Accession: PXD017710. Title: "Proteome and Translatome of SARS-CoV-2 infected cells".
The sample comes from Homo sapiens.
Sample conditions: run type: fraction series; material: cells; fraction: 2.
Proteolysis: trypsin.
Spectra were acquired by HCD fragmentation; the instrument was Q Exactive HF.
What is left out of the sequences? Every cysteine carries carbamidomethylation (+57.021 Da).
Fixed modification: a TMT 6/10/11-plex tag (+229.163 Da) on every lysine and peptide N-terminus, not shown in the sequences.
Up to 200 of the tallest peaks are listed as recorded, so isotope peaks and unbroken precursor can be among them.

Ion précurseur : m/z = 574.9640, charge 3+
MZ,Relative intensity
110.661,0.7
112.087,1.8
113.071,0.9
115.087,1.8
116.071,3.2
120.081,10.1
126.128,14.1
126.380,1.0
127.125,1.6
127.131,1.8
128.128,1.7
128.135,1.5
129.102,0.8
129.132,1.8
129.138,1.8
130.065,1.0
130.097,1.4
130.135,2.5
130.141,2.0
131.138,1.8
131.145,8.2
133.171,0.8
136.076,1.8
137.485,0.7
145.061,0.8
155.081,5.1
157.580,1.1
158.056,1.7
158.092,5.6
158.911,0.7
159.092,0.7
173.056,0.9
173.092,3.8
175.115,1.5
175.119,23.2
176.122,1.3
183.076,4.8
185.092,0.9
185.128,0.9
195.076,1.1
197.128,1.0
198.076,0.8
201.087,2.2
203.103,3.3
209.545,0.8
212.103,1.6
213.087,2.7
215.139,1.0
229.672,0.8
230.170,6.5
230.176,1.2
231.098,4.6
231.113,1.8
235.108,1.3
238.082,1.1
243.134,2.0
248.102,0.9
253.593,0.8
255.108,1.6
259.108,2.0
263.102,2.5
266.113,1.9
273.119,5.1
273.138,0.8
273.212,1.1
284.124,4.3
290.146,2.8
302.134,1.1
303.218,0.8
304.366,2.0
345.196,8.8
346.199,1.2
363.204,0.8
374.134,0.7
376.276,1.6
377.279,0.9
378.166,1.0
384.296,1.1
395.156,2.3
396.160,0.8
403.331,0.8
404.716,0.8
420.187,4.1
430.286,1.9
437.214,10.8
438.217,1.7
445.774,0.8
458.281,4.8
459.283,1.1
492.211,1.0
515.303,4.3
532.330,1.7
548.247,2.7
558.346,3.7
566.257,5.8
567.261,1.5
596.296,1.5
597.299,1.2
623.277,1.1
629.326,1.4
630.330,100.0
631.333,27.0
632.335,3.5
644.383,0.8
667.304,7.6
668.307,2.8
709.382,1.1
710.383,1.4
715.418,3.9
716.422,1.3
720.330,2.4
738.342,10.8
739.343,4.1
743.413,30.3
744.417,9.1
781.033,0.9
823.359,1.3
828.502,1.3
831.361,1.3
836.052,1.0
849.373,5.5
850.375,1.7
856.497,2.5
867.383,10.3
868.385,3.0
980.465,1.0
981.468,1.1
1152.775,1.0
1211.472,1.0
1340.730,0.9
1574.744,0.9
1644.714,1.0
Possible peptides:
1) DLGDLIEATEFDR 0.99
Chemical formula: C72[13C]4H120N17[15N]O27
Calculated mass: 1721.8675 Da
Matched intensity: 84%
Backbone bonds with an ion: 12 of 12
Source protein: TELO2-interacting protein 2 (TTI2, Q6NXR4)
Residues: 54-66
Species: Homo sapiens
Observed mass: 1721.870 Da
Order not shown by the fragments: none
Matched peaks:
mz,ion
112.09,imm R-17
120.08,imm F
126.13,reporter ion
127.13,reporter ion
127.13,reporter ion
128.13,reporter ion
128.14,reporter ion
129.13,reporter ion
129.14,reporter ion
130.14,reporter ion
130.14,reporter ion
131.14,reporter ion
131.15,reporter ion
145.06,internal GD-28
155.08,internal AT-18
158.09,y_1-17
173.06,internal GD
173.09,internal AT
175.12,y_1
176.12,y_1 iso1
183.08,internal EA-18
201.09,internal EA
203.10,internal TE-28
213.09,internal TE-18
215.14,internal IE-28
230.17,tag ion
231.10,internal TE
235.11,internal FD-28
243.13,internal IE
263.10,internal FD
273.12,y_2-17
284.12,internal EAT-18
290.15,y_2
302.13,internal EAT
345.20,b_1
346.20,b_1 iso1
378.17,internal TEF
420.19,y_3-17
430.29,a_2
437.21,y_3
438.22,y_3 iso1
458.28,b_2
459.28,b_2 iso1
515.30,b_3
548.25,y_4-18
566.26,y_4
567.26,y_4 iso1
630.33,b_4
631.33,b_4 iso1
632.34,b_4 iso2
667.30,y_5
668.31,y_5 iso1
715.42,a_5
716.42,a_5 iso1
720.33,y_6-18
738.34,y_6
739.34,y_6 iso1
743.41,b_5
744.42,b_5 iso1
828.50,a_6
849.37,y_7-18
850.38,y_7-18 iso1
856.50,b_6
867.38,y_7
868.39,y_7 iso1
980.47,y_8
981.47,y_8 iso1